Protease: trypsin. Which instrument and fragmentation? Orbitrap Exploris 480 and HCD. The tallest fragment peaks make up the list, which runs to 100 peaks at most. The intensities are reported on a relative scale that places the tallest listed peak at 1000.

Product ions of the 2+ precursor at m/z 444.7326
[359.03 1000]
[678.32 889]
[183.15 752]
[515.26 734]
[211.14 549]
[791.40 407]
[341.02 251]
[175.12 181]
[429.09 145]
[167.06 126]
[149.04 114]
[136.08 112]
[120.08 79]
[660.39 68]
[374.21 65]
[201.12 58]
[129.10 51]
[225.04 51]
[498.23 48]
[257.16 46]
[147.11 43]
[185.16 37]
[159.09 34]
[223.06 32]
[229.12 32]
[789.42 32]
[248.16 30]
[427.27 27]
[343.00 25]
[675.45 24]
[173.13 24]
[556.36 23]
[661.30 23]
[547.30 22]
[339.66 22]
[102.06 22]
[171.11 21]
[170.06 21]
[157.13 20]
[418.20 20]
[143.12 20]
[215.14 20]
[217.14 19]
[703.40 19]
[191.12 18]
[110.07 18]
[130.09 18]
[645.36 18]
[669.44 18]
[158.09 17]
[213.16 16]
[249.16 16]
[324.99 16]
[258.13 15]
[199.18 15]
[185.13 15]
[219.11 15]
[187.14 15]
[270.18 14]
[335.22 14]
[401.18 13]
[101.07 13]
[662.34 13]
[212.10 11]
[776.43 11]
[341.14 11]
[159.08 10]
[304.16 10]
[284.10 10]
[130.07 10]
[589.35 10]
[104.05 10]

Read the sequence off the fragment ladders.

Taking the precursor at m/z 444.7326 with its charge of 2+, we get a neutral mass of 887.451 Da.

Reading from the C-terminal end, the y series starts at water plus a proton (19.018):
y1 175.12: +156.10 = R
y2 304.16: +129.04 = E
y3 418.20: +114.04 = N
y4 515.26: +97.06 = P
y5 678.32: +163.06 = Y
y6 791.40: +113.08 = L/I
End of the y ladder to MH+: 97.06 = P

The b series goes from the N-terminus, and its starting value is a proton (1.007):
b2 211.14: +210.13 = possibly L/I + P (order not shown)
b3 374.21: +163.07 = Y

Match = PLYPNER, mass (calc.) = 887.450 Da. These steps cannot tell L from I.

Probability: 99%
Ions assigned: 102.06 [E immonium], 136.08 [Y immonium], 158.09 [y1-NH3], 175.12 [y1], 183.15 [a2], 211.14 [b2], 212.10 [internal PN], 258.13 [y4^2], 304.16 [y2], 339.66 [y5^2], 341.14 [internal PNE], 374.21 [b3], 401.18 [y3-NH3], 418.20 [y3], 498.23 [y4-NH3], 515.26 [y4], 661.30 [y5-NH3], 678.32 [y5], 791.40 [y6]